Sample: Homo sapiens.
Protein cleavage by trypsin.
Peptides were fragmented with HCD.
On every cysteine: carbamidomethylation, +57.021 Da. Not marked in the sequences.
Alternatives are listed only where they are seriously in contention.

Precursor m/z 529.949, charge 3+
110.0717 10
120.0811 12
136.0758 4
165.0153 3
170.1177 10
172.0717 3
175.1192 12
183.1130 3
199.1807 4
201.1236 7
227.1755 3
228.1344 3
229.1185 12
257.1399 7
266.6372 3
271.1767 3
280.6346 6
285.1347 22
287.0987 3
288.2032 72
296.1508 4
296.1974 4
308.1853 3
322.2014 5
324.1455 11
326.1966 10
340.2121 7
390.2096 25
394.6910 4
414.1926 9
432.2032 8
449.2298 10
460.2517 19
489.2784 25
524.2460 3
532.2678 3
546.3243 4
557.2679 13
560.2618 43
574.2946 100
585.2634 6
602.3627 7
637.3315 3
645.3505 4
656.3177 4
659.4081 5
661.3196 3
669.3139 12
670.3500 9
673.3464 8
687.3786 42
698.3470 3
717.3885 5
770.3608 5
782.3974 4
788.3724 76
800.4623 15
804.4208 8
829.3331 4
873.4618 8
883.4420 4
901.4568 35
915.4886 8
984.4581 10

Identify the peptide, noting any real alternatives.
HFFQLDLLNGDLR
Certainty: 0.99
Alternative assignments: none

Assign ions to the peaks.
175.12 y(1) +R | 288.20 y(2) +L | 460.25 y(4) +GD | 574.29 y(5) +N | 687.38 y(6) +L | 800.46 y(7) +L | 915.49 y(8) +D | 285.13 b(2) +HF | 432.20 b(3) +F | 560.26 b(4) +Q | 280.63 b(4)^2 | 673.35 b(5) +L | 788.37 b(6) +D | 394.69 b(6)^2 | 901.46 b(7) +L | 271.18 y(2)-17 | 557.27 y(5)-17 | 670.35 y(6)-17 | 414.19 b(3)-18 | 656.32 b(5)-17 | 770.36 b(6)-18 | 883.44 b(7)-18 | 257.14 a(2) | 532.27 a(4) | 645.35 a(5) | 873.46 a(7) | 172.07 internal-NG | 199.18 internal-LL-28 | 201.12 internal-LD-28 | 227.18 internal-LL | 228.13 internal-LN | 229.12 internal-LD | 287.10 internal-NGD | 110.07 Imm-H | 120.08 Imm-F

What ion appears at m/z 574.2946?
m/z 574.2946 is labelled y(5), which refers to the last 5 residues (NGDLR), charge 1+.

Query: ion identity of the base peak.
The peak at m/z 574.2946 is the ion y(5), which here means the last 5 residues (NGDLR), charge 1+.